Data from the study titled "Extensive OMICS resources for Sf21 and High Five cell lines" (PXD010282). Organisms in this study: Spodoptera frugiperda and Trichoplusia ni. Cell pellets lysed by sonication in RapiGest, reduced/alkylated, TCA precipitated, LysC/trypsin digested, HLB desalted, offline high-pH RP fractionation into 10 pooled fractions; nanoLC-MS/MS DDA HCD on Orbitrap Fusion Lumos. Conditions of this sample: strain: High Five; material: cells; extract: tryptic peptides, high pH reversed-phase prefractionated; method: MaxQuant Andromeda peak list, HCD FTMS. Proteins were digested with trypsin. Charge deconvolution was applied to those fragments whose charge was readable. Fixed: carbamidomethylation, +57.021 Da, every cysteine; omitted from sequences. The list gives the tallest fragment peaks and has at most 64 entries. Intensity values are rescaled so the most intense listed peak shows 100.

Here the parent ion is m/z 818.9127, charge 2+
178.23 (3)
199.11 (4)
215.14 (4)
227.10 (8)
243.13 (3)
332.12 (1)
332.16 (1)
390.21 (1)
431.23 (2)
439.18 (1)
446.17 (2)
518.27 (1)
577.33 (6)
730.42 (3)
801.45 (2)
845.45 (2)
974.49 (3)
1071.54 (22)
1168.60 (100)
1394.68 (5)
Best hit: LEPEPPEDIVQSQR
How sure: confident
Monoisotopic mass: 1635.8104 Da
Precursor error: +0.3 ppm
Interpreted peaks: 390.21 (y3) | 518.27 (y4) | 730.42 (y6) | 845.45 (y7) | 974.49 (y8) | 1071.54 (y9) | 1168.60 (y10) | 1394.68 (y12) | 243.13 (b2) | 215.14 (a2) | 199.11 (int EP-CO) | 227.10 (int EP) | 439.18 (int PPED)